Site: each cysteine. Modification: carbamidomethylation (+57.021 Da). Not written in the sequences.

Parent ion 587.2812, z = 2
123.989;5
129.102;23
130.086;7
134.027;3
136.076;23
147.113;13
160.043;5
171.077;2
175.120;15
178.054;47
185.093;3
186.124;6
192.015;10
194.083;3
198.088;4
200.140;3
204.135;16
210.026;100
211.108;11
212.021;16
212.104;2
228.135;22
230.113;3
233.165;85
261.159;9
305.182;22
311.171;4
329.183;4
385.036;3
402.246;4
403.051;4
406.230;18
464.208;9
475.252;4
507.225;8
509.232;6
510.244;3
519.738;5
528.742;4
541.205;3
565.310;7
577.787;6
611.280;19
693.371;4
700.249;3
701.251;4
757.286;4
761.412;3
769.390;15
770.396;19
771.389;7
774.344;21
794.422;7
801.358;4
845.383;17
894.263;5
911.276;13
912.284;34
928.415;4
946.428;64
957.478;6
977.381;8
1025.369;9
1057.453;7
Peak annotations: 175.120 -> y1, 464.208 -> y4, 611.280 -> y5, 774.344 -> y6, 845.383 -> y7, 946.428 -> y8, 228.135 -> b2, 329.183 -> b3, 928.415 -> y8-H2O, 1057.453 -> y9-NH3, 528.742 -> y9-H2O²⁺, 211.108 -> b2-NH3, 311.171 -> b3-H2O, 200.140 -> a2, 136.076 -> immonium Y
Likeliest peptide: VQTAYFSSDR [secure]
Theoretical neutral mass: 1172.5462 Da
Share of listed intensity explained: 27%
Bonds covered: 6 of 9
Order not shown by the fragments: V1-Q2, S7-D9

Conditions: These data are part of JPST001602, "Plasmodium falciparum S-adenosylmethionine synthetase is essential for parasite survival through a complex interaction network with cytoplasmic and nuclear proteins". Proteins were cut into peptides with trypsin. Fragmented using HCD.